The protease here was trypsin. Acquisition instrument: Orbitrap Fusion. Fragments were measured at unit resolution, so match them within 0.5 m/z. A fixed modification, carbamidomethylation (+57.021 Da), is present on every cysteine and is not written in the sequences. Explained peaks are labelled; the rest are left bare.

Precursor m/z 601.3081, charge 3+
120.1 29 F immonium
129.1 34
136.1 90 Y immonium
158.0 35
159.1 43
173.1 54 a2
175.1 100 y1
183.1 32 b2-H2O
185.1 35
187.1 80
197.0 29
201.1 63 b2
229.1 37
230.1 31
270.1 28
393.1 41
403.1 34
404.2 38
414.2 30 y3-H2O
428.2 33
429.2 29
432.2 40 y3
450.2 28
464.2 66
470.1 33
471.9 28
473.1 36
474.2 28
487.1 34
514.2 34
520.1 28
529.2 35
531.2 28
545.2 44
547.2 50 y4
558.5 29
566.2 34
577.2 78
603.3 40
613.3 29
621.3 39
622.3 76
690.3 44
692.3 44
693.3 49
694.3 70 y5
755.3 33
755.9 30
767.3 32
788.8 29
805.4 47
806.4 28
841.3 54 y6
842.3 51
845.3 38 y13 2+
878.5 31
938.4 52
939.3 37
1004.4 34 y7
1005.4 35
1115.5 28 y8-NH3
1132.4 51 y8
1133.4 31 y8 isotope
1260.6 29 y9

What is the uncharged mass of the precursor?
Subtract 1.00728 from the m/z and multiply the result by 3: 1800.902 Da.

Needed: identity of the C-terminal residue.
Arginine, R.

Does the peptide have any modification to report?
No reportable modification.

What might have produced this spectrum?
  LSVELQQYFFDEKR	secure, 99%